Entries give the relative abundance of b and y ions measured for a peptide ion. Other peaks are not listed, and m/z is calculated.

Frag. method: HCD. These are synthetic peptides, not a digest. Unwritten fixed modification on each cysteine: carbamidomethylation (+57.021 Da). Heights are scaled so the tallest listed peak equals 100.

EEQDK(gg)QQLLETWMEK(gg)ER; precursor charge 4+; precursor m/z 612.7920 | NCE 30
175.12 13 y1
259.09 7 b2
304.16 14 y2
403.69 9 y5++
436.69 4 b6++
496.73 14 y6++
500.72 3 b7++
546.30 42 y3
547.26 10 y7++
557.26 3 b8++
611.78 8 y8++
613.80 4 b9++
668.32 18 y9++
675.34 92 y4
678.33 3 b10++
724.86 6 y10++
744.32 7 b5
806.38 100 y5
872.37 4 b6
992.46 39 y6
1000.43 3 b7
1093.51 25 y7
1113.52 4 b8
1222.55 15 y8
1335.64 4 y9

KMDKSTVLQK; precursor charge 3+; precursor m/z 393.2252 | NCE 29
147.11 71 y1
194.63 2 y3++
244.17 5 y4++
275.17 40 y2
346.18 2 b6++
375.17 31 b3
388.26 100 y3
395.71 5 b7++
402.25 19 y7++
459.77 19 y8++
487.32 50 y4
503.26 26 b4
516.28 29 b9++
525.29 55 y9++
588.37 31 y5
590.30 5 b5
675.40 43 y6
691.34 5 b6
790.41 10 b7
803.50 7 y7
918.53 12 y8

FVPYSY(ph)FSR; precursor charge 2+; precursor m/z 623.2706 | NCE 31
175.12 2 y1
247.14 6 b2
262.15 1 y2
409.22 2 y3
451.68 3 y6++
500.20 100 y7++
652.25 4 y4
739.28 41 y5
902.34 28 y6
999.40 50 y7